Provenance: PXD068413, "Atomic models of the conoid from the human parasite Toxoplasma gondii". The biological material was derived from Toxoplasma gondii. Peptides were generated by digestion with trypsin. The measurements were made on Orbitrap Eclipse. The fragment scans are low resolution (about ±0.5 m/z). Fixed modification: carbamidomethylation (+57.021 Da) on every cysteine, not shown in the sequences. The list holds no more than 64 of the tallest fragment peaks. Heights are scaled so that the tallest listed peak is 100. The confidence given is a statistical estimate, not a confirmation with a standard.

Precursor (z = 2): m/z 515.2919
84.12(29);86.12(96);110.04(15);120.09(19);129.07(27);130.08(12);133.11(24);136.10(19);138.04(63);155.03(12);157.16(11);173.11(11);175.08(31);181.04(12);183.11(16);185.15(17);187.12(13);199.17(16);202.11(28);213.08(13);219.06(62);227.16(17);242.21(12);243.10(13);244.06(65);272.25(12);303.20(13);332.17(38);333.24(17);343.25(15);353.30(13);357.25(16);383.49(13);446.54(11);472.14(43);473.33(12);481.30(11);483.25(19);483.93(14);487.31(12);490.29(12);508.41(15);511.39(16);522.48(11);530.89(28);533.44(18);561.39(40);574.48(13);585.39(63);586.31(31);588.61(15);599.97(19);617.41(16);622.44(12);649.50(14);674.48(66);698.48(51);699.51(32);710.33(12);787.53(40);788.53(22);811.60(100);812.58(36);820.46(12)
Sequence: AM[Oxidation]LLLEAPR (99%)
PTMs: oxidation on M2
Chemical formula: C45H80N12O13S
Calculated monoisotopic mass: 1028.5689 Da
Bond coverage: 7 of 8
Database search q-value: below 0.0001
Source protein: Signal peptidase (TGME49_214090, S8EZH5)
Organism: Toxoplasma gondii
Neutral mass: 1028.569 Da
Residues whose order the peaks leave open: A1-M2
Interpreted peaks: 175.08 is y_1 | 272.25 is y_2 | 343.25 is y_3 | 472.14 is y_4 | 585.39 is y_5 | 698.48 is y_6 | 811.60 is y_7 | 219.06 is b_2 | 332.17 is b_3 | 157.16 is y_1-18 | 86.12 is imm. L/I | 473.33 is y_4 13C | 586.31 is y_5 13C | 812.58 is y_7 13C